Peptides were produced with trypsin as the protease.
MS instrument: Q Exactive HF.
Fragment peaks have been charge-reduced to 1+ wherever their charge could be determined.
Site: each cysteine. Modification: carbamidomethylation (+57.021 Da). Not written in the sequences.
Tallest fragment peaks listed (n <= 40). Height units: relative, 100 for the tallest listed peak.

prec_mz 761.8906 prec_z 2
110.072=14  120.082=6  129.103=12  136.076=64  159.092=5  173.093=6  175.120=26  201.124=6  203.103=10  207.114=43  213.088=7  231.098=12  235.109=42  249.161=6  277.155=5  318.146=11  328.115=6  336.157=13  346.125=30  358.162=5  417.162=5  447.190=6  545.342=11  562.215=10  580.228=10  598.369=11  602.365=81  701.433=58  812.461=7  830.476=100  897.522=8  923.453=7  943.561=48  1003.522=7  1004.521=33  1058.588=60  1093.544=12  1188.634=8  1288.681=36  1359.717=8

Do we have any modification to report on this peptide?
No.

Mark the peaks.
y1 (175.120), y5 (545.342), y6 (602.365), y7 (701.433), y8 (830.476), y9 (943.561), y10 (1058.588), y12 (1288.681), y13 (1359.717), b2 (235.109), b3 (336.157), b5 (580.228), y8-H2O (812.461), b3-H2O (318.146), b4-H2O (447.190), b5-H2O (562.215), a2 (207.114), internal AT (173.093), internal TE-CO (203.103), internal TE-H2O (213.088), internal TE (231.098), internal TED-H2O (328.115), internal TED (346.125), internal EDI (358.162), internal ATED (417.162), imm. Y (136.076)

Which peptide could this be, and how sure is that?
1. YATEDIEVGGTLVR (confident)

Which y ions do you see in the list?
y1, y5, y6, y7, y8, y9, y10, y12 and y13.